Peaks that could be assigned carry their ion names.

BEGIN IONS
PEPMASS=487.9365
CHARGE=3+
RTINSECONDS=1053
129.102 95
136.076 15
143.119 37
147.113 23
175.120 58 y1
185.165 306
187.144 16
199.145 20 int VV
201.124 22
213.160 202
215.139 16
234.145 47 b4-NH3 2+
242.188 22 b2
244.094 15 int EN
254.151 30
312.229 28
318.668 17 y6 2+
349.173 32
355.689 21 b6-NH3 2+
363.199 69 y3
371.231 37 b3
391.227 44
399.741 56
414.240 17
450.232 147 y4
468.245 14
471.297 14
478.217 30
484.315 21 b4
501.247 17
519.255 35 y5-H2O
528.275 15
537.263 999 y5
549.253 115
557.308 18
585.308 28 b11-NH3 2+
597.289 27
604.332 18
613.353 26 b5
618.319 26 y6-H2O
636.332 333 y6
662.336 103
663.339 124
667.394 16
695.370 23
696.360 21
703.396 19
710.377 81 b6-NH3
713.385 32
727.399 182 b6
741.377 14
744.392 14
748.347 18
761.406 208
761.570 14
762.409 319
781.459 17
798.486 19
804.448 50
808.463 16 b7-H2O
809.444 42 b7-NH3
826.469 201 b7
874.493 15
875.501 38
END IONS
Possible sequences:
  LKEIENVVSSSTR | firm, 98%
Modified residues: none | Elemental formula: C61H108N18O23 | Monoisotopic mass: 1460.7835 Da | Measured neutral mass: 1460.788 Da | Order taken from the database: L1-K2, S11-T12
Likely also present: VIVLAEDSK [z=2] - y1 147.113, b2 213.160, b3 312.229, y3 349.173, y4 478.217, y5 549.253, y6 662.336, y7 761.406, y8 874.493

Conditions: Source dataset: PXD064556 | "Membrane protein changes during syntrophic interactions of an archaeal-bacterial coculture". Species in the dataset: Nitratidesulfovibrio vulgaris str. Hildenborough and Methanococcus maripaludis S2. Sample details: treatment: monoculture; material: whole cells; medium: CCMA medium, anaerobic, 37 °C; time: stationary phase. Digestion of the proteins employed trypsin. Acquisition details: instrument Orbitrap Exploris 480, fragmentation HCD.